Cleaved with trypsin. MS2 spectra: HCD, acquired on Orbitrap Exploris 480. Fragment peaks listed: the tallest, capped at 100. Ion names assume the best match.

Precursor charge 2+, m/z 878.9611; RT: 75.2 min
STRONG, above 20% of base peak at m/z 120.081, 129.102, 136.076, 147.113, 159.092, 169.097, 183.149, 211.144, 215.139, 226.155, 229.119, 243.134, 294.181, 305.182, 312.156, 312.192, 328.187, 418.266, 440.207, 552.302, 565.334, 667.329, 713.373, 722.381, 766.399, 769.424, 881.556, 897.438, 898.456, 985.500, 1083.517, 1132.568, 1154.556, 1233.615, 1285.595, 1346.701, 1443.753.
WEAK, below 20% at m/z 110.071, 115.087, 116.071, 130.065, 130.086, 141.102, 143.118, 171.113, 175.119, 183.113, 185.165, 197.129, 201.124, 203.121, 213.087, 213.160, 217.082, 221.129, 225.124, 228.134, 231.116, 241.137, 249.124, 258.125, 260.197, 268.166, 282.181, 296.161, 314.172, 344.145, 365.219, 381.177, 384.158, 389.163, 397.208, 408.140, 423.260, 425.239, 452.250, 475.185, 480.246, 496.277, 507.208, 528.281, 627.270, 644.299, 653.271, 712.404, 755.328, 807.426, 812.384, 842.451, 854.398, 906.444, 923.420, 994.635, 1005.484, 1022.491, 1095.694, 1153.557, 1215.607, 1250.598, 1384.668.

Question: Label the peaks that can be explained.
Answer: 147.113 y(1) +K, 305.182 y(3) +GT, 418.266 y(4) +L, 565.334 y(5) +F, 712.404 y(6) +F, 769.424 y(7) +G, 985.500 y(9) +SE, 1132.568 y(10) +F, 1233.615 y(11) +T, 1346.701 y(12) +L, 1443.753 y(13) +P, 722.381 y(13)^2, 243.134 b(2) +EL, 314.172 b(3) +A, 129.102 y(1)-18, 130.086 y(1)-17, 1215.607 y(11)-18, 713.373 y(13)-18^2, 225.124 b(2)-18, 296.161 b(3)-18, 215.139 a(2), 282.181 internal-LAP, 294.181 internal-PLT-18, 312.192 internal-PLT, 120.081 immonium F

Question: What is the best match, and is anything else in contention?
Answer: {"ELAPLTFSEGFFLGTK": "almost certain"}